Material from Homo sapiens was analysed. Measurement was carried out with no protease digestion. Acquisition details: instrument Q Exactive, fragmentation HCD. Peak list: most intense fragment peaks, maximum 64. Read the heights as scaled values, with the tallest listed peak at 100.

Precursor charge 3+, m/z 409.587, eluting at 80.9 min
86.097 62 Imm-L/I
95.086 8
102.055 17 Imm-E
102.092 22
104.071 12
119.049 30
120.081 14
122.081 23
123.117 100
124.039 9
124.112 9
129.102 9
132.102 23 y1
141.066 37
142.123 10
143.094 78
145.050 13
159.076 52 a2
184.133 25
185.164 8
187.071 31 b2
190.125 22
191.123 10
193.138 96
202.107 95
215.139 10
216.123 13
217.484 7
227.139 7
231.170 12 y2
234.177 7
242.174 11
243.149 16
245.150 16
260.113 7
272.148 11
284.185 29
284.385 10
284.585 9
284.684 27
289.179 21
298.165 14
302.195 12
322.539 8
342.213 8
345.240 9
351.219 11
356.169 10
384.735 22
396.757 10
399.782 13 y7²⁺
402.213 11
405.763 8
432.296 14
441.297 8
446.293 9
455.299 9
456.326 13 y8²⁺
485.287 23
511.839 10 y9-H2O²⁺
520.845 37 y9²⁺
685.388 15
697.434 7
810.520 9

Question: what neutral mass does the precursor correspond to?
In daltons, 1225.739, from (m/z − 1.00728) × 3.

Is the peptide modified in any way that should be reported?
Negative.

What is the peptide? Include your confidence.
GEELGRLKLVL
Match confidence: 0.99

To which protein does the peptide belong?
26S proteasome non-ATPase regulatory subunit 8 (PSMD8, P48556), residues 113 to 123.

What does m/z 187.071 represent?
The peak at m/z 187.071 is assigned to b2, which represents the first 2 residues (GE), charge 1+.